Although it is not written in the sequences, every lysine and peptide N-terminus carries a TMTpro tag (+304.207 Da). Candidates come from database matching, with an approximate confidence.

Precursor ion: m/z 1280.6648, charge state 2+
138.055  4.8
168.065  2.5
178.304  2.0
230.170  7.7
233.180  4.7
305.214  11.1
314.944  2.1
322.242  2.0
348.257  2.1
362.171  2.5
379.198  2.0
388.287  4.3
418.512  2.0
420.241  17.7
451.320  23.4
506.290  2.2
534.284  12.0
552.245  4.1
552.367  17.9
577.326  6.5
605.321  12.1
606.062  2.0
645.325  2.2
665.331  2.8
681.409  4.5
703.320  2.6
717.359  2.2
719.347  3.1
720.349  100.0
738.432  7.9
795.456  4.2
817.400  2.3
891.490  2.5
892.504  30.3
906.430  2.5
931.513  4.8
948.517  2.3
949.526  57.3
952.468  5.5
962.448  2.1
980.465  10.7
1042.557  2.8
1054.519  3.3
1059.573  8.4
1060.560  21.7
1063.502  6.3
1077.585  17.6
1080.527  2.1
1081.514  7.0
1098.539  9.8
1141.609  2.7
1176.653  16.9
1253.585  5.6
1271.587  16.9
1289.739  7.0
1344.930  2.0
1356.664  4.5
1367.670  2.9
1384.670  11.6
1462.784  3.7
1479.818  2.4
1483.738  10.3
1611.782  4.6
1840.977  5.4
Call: DNADPYTW[+3.9949]LVQGPGGETK
Confidence in the match: fairly confident, 90%
Also possible: none in contention
Modified residues: oxidation to kynurenine on W8
Elemental formula: C101[13C]14H176N24[15N]4O37
Mass error: +1.9 ppm
Share of listed intensity explained: 85%
Bonds covered: 17 of 17
Observed mass: 2559.315 Da
What each peak is:
451.32 y1
552.37 y2
681.41 y3
738.43 y4
795.46 y5
892.50 y6
949.53 y7
1077.59 y8
1176.65 y9
1289.74 y10
1479.82 y11
1840.98 y14
420.24 b1
534.28 b2
605.32 b3
720.35 b4
817.40 b5
980.47 b6
1081.51 b7
1271.59 b8
1384.67 b9
1483.74 b10
931.51 y7-H2O
1059.57 y8-H2O
1060.56 y8-NH3
1462.78 y11-NH3
703.32 b4-NH3
962.45 b6-H2O
1063.50 b7-H2O
1253.59 b8-H2O
506.29 a2
577.33 a3
952.47 a6
362.17 internal-PYT
552.25 internal-PYTW[+3.9949]
665.33 internal-PYTW[+3.9949]L
305.21 whole tag

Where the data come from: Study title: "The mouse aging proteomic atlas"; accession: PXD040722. Species sampled: Mus musculus. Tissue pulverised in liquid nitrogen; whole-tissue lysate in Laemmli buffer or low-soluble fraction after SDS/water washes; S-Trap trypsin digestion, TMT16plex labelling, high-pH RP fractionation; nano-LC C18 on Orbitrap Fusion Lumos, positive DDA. Recorded for this sample: strain: C57BL/6J; genotype: wild type; mixed in run: ages 6, 15, 24 and 30 months. Proteins were cut into peptides with trypsin. The mass spectrometer used for acquisition was Orbitrap Fusion Lumos.